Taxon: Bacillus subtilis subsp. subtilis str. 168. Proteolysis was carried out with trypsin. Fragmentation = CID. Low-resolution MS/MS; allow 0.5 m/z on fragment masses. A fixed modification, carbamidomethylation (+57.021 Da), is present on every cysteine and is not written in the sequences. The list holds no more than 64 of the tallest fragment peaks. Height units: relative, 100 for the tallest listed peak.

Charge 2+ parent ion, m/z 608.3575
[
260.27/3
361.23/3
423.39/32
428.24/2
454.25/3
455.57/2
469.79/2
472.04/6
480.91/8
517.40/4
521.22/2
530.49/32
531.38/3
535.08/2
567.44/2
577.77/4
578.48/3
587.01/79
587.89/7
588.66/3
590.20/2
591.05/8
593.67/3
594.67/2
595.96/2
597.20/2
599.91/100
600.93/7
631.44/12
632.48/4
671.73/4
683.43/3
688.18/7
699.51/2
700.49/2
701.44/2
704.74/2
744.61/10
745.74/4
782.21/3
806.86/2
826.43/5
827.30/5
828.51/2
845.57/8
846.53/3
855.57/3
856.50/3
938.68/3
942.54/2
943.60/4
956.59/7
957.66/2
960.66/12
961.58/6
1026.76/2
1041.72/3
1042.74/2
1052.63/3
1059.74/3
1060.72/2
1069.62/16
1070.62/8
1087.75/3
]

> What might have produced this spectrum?
1. [Carbamyl]-IVDTLNRTLK - high

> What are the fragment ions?
423.39 (y7²⁺) | 530.49 (y9²⁺) | 1069.62 (b9) | 631.44 (y5) | 960.66 (y8) | 744.61 (y6) | 845.57 (y7) | 480.91 (y8²⁺) | 1070.62 (b9+i) | 956.59 (b8) | 961.58 (y8+i) | 632.48 (y5+i) | 745.74 (y6+i) | 943.60 (y8-NH3) | 517.40 (y4) | 454.25 (b4-H2O) | 1059.74 (y9) | 1052.63 (b9-NH3) | 260.27 (y2) | 361.23 (y3) | 855.57 (b7) | 846.53 (y7+i) | 699.51 (b6) | 567.44 (b5-H2O) | 1060.72 (y9+i) | 957.66 (b8+i) | 942.54 (y8-H2O)

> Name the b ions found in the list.
b6, b7, b8 and b9.

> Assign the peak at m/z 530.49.
That peak, m/z 530.49, is y9²⁺: the last 9 residues (VDTLNRTLK), charge 2+.

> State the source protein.
Uncharacterized protein YpmA (ypmA, P54395), residues 22 to 31.

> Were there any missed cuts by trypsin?
1 in total, after R7.